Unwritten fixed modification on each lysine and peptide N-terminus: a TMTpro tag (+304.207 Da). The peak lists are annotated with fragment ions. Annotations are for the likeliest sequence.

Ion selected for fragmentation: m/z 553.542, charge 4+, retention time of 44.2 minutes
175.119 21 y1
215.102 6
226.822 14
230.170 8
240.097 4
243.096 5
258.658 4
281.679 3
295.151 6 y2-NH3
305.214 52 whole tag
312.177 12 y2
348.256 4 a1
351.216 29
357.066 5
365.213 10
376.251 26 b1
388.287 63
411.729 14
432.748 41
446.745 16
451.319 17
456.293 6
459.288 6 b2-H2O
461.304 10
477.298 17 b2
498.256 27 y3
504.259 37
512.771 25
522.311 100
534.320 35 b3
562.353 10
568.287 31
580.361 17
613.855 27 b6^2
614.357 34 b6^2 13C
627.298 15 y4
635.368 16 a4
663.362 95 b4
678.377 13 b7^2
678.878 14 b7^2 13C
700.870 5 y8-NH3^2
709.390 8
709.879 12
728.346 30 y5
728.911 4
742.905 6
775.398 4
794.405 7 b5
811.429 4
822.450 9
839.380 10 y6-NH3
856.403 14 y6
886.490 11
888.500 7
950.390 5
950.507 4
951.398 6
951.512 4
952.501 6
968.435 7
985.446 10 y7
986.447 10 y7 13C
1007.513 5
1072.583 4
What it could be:
#1 ATGEMKEQTEWHR (prob. 0.99)
PTMs: only the fixed ones | Formula: C83[13C]14H153N23[15N]4O29S | Monoisotopic mass: 2210.1399 Da | Share of listed intensity explained: 46% | Bond coverage: 12 of 12

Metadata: Peptides were produced with trypsin as the protease. Instrument for these spectra: Orbitrap Fusion Lumos.